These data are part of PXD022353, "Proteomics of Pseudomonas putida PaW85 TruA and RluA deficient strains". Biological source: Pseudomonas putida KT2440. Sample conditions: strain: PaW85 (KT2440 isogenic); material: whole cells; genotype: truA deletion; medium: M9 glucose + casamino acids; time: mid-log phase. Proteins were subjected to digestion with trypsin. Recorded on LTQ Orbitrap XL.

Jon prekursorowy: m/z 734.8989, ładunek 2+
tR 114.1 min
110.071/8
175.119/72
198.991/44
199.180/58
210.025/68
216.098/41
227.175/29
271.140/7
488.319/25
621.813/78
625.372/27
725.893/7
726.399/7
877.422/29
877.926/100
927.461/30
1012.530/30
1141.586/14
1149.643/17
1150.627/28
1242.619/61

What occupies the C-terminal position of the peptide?
Arginine (R)

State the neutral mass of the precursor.
1467.783 Da. Working: subtract the proton mass 1.00728 from the m/z, then multiply by 2.

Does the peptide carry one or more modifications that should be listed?
Modified: yes (carbamidomethylation on C5).

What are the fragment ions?
y1 175.119, y4 488.319, y5 625.372, y8 1012.530, y9 1141.586, y10 1242.619, y10^2 621.813, b2 227.175, a2 199.180, precursor-18^2 725.893, precursor-17^2 726.399, imm(H) 110.071

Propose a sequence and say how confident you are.
LLTEC[+57.0215]NLHTIVR (confident, 99%)